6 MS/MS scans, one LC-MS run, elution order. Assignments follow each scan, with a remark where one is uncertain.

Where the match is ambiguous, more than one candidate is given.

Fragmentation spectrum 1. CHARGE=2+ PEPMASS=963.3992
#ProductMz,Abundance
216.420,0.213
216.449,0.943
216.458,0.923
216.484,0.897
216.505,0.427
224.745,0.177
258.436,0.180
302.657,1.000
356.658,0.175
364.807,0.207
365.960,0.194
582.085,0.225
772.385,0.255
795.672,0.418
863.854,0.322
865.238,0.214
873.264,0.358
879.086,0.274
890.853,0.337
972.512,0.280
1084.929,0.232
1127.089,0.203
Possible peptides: no confident match

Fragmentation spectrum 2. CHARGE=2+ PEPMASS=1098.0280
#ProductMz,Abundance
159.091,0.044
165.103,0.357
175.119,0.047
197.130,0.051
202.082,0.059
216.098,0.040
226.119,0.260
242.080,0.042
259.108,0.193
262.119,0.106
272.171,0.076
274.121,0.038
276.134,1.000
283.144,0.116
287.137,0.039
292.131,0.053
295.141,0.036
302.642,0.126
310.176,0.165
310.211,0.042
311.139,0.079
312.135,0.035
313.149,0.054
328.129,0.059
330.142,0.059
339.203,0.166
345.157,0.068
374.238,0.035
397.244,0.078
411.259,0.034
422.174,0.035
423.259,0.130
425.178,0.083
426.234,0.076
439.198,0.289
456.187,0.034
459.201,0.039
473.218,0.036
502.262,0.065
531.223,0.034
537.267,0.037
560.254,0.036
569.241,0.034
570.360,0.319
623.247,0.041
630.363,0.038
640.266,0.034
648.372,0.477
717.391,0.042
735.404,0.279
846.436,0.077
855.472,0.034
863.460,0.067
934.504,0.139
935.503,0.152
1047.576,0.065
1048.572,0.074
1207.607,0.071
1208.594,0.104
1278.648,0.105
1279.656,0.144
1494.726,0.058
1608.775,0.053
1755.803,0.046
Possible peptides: no confident match

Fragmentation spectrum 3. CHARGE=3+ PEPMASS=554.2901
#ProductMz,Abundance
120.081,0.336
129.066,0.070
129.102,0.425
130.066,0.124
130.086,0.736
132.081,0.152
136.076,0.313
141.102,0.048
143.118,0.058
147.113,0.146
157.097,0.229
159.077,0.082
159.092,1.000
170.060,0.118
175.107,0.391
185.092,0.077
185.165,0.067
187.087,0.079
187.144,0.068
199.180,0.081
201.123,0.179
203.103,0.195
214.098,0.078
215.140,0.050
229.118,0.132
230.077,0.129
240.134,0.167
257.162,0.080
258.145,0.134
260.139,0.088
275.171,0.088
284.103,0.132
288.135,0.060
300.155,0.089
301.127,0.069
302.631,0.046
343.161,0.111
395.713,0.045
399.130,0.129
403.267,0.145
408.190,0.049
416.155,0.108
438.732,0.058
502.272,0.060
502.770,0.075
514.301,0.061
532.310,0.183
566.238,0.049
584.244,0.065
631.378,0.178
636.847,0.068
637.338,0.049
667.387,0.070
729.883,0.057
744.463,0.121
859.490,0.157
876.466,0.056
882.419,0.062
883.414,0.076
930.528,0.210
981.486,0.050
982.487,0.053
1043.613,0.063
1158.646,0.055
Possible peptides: no reliable match

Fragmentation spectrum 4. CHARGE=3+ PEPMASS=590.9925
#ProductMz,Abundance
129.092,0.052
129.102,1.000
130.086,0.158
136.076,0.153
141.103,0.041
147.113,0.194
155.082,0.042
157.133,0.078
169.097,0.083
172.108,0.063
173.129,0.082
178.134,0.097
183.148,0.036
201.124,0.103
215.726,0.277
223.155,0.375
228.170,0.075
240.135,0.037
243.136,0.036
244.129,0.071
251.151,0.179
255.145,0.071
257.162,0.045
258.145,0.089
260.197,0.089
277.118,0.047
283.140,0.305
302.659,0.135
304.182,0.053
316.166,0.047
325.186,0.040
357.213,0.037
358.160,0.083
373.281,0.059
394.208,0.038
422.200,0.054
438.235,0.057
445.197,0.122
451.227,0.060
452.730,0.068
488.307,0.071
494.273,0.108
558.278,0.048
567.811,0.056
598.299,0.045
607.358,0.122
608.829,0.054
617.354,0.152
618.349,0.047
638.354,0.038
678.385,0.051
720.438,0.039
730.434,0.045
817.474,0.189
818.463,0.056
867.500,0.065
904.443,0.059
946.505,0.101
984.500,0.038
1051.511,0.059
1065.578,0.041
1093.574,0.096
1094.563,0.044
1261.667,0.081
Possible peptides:
1. VKPGQPAFESLEDIIK (0.99)
Explained intensity: 48%
Bonds covered: 12 of 15
Source protein: Pyrroline-5-carboxylate reductase (EmuJ_000233100, A0A087W1J1)
Residues whose order the peaks leave open: V1-K2, P3-Q5
Marked peaks:
m/z 147.11: y1
m/z 260.20: y2
m/z 373.28: y3
m/z 488.31: y4
m/z 617.35: y5
m/z 730.43: y6
m/z 817.47: y7
m/z 946.51: y8
m/z 1093.57: y9
m/z 1261.67: y11
m/z 228.17: b2
m/z 607.36: b6
m/z 304.18: b6(2+)
m/z 678.39: b7
m/z 129.10: y1-18
m/z 130.09: y1-17
m/z 357.21: y6-17(2+)
m/z 283.14: int. PGQ
m/z 316.17: int. PAF
m/z 358.16: int. LED
m/z 451.23: int. PGQPA
m/z 598.30: int. PGQPAF
Probably mixed in: HISGVILFHETVYQK, 3+, precursor 590.99. Ions: b2 251.15, y3 438.24, b5 494.27, y5 638.35, b7 720.44

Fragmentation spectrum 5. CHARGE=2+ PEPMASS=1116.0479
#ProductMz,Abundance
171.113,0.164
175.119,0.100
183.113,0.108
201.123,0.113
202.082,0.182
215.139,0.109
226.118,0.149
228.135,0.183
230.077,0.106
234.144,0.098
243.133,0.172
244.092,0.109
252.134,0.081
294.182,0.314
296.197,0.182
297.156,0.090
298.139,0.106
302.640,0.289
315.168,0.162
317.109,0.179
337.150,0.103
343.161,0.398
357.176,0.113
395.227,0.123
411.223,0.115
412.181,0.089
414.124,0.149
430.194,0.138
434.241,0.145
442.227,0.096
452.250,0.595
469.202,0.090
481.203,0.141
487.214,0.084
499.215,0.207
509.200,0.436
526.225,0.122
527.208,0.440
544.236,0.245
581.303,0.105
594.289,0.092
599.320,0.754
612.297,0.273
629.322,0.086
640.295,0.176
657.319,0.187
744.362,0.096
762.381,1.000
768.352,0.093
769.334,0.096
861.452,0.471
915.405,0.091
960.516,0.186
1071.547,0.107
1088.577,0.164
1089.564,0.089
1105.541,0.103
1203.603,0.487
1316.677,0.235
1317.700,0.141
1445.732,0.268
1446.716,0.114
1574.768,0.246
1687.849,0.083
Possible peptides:
1. EKEAFKNLFEGLEEEGSFK (0.35)
2. TSSTAAAAGLM[+15.9949]SPGSNPFAALHR (0.05)
Another sequence also explains some of the peaks.
Marked peaks for the leading candidate:
m/z 294.18: y2
m/z 960.52: b8
m/z 1089.56: b9-18

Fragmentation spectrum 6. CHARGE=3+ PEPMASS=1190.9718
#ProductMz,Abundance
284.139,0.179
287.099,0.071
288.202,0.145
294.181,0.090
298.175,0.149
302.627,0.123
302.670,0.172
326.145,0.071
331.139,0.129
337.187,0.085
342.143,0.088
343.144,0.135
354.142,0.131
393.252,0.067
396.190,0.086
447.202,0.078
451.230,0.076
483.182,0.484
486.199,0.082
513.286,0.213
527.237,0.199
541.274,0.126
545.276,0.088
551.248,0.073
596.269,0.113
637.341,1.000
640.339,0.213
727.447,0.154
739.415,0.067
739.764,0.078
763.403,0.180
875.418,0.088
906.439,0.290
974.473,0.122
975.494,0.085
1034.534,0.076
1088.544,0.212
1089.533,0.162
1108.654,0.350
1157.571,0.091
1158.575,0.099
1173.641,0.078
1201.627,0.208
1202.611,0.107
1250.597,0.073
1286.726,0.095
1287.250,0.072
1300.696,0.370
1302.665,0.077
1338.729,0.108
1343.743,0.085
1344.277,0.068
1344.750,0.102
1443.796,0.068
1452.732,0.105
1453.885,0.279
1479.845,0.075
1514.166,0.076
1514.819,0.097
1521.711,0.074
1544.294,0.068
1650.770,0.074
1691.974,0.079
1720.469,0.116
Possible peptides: unknown

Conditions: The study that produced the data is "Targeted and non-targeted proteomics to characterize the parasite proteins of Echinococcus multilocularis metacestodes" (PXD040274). The sample is from Echinococcus multilocularis. Sample details: material: metacestode vesicle tissue; method: nanoLC C18, Q Exactive, data-dependent label-free. Proteins were cut into peptides with trypsin. Dissociation method: HCD.